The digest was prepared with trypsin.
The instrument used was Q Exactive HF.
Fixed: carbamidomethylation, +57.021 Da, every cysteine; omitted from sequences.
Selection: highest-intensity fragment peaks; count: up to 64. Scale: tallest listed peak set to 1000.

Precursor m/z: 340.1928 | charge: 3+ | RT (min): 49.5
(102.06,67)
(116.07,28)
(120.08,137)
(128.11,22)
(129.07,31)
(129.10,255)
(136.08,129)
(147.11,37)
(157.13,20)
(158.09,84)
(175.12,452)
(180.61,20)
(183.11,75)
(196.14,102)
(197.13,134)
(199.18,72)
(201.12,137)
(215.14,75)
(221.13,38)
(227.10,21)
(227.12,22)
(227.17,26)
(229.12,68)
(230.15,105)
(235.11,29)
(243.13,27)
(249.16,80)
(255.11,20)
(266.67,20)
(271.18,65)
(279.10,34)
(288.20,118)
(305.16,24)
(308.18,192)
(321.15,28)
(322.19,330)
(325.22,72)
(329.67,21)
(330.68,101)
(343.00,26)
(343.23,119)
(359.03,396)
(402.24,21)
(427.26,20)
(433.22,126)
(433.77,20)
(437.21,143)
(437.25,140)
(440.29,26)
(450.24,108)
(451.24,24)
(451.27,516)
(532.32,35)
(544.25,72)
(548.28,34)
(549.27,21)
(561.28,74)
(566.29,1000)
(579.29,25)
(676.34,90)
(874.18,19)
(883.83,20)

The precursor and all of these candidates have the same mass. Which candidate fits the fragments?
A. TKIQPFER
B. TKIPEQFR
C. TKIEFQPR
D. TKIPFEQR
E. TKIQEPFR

B, which is TKIPEQFR. Totals of matched b and y ions: 6 for A, 8 for B, 4 for C, 6 for D and 6 for E.

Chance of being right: 99%
Matched peaks:
175.12 → y1
322.19 → y2
120.08 → F immonium
433.22 → y3-NH3
343.23 → b3
450.24 → y3
230.15 → b2
676.34 → y5
158.09 → y1-NH3
561.28 → y4-H2O
325.22 → b3-H2O
102.06 → E immonium
440.29 → b4
579.29 → y4
305.16 → y2-NH3
329.67 → y5-H2O^2+